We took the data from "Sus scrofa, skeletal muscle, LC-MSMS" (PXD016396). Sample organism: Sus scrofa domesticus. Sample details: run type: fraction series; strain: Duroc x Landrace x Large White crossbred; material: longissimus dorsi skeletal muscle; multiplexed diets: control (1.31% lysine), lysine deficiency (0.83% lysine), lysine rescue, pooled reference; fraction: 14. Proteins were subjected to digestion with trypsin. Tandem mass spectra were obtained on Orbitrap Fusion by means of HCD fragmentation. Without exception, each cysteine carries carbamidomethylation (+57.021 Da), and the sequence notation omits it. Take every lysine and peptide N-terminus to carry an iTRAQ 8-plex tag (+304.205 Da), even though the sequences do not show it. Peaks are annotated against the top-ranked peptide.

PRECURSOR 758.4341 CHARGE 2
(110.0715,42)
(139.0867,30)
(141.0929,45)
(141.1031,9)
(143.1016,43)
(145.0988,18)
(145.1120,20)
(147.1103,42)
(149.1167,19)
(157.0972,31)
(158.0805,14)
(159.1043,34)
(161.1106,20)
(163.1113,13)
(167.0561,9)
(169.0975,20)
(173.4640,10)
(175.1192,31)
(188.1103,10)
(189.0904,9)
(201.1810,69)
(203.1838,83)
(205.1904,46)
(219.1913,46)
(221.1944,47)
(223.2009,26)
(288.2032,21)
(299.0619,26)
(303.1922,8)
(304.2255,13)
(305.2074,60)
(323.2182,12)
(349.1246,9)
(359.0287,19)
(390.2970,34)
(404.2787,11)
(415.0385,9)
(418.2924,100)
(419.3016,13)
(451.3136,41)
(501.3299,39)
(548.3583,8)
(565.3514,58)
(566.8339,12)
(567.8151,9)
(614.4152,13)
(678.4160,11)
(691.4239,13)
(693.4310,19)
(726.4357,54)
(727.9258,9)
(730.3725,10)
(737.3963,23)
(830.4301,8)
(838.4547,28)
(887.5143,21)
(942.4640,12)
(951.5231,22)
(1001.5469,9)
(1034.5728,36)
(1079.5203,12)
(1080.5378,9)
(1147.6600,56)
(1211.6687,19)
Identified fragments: y1 +K = 451.3136 | y2 +N = 565.3514 | y4 +GD = 737.3963 | y5 +T = 838.4547 | b1 +I = 418.2924 | b3 +M[Oxidation]I = 678.4160 | b6 +TGD = 951.5231 | y7-CH4SO = 1034.5728 | y7-H2O = 1080.5378 | b2-CH4SO = 501.3299 | b3-CH4SO = 614.4152 | b7-CH4SO = 1001.5469 | a1 = 390.2970 | intact tag = 305.2074
Potential peptides: {"IM[Oxidation]ITGDNK": "almost certain"}
Elemental formula: C51[13C]14H114N16[15N]2O20S
Monoisotopic mass: 1514.8588 Da
Error: -3.4 ppm
Share of listed intensity explained: 29%
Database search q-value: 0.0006
Residues whose order the peaks leave open: M2-I3, G5-D6